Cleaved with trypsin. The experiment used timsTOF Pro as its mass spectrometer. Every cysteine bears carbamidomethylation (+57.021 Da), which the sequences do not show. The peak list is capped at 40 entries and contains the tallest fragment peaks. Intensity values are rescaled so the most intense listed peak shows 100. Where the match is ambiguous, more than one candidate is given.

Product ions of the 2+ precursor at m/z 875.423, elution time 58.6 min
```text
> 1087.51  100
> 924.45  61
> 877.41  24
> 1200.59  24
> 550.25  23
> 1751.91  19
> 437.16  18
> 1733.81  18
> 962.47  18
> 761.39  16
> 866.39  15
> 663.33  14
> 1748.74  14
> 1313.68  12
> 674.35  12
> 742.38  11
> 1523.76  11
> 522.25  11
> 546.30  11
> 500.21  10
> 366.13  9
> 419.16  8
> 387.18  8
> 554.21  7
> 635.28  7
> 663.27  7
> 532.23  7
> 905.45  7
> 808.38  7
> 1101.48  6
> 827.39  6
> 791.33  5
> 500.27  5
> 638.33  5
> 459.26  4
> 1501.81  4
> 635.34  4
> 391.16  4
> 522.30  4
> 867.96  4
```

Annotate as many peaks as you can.
y4 459.26
y5 +S 546.30
y6 +Q 674.35
y7 +S 761.39
y8 +Y 924.45
y9 +Y 1087.51
y10 +I 1200.59
y11 +L 1313.68
b3 +YDS 366.13
b4 +A 437.16
b5 +L 550.25
b6 +I 663.33
b4-H2O 419.16
b5-H2O 532.23
b7-H2O 808.38
a5 522.25
a6 635.34
int DSAL 387.18

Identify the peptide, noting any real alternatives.
1. YDSALIYYSQSVQGR, near certain, 99%

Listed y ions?
y4, y5, y6, y7, y8, y9, y10 and y11.

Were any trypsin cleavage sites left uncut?
No missed sites.